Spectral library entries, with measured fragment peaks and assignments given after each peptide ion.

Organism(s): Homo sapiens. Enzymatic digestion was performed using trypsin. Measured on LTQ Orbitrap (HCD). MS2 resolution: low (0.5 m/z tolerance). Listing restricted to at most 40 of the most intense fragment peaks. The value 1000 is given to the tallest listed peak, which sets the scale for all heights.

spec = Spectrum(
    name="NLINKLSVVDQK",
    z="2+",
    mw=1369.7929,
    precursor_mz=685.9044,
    peaks={228.13: (1000, "b2"), 746.42: 958, 226.09: 931, 675.35: (923, "y6"), 200.16: (903, "a2"), 869.51: 736, 244.10: 728, 310.16: 696, 258.19: 681, 379.11: 671, 870.43: 650, 242.08: 610, 528.22: 578, 668.25: 551, 227.14: 548, 1082.59: 544, 527.38: 533, 328.10: 501, 275.17: (464, "y2"), 243.08: 464, 696.35: (462, "b6"), 788.87: 460, 257.10: 437, 218.13: 422, 245.06: 418, 343.15: 413, 390.23: (407, "y3"), 454.21: 402, 341.22: (402, "b3"), 614.30: 397, 312.16: 396, 283.07: 390, 1083.49: 381, 879.36: 379, 916.55: (378, "y8"), 835.41: 373, 487.22: 366, 484.19: 363, 472.23: 359, 241.10: 356}
)
Reliability: very high

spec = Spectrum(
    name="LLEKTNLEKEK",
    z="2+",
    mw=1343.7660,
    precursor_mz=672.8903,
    peaks={861.43: (1000, "y7"), 1118.59: (762, "y9"), 240.18: 610, 616.36: (532, "y10++"), 989.57: (506, "y8"), 227.20: (500, "b2"), 258.16: (480, "y2-H2O"), 784.45: 443, 1119.59: (369, "y9 isotope"), 559.82: (358, "y9++"), 760.44: (350, "y6"), 990.58: (337, "y8 isotope"), 404.24: (332, "y3"), 683.40: 330, 560.34: 320, 276.15: (316, "y2"), 715.38: 303, 761.45: 300, 862.45: (289, "y7 isotope"), 550.83: (286, "y9-H2O++"), 843.48: (282, "y7-H2O"), 972.56: (274, "y8-NH3"), 655.22: 268, 563.51: 266, 495.31: (263, "y8++"), 616.85: 240, 585.36: (240, "b5"), 226.14: 236, 534.26: 231, 599.82: (229, "b10++"), 648.29: 225, 682.81: 224, 239.17: 224, 746.45: 224, 283.18: 213, 941.51: (212, "b8"), 663.90: (211, "prec-H2O++"), 844.43: 208, 356.16: (201, "b3"), 606.41: 200}
)
Reliability: very high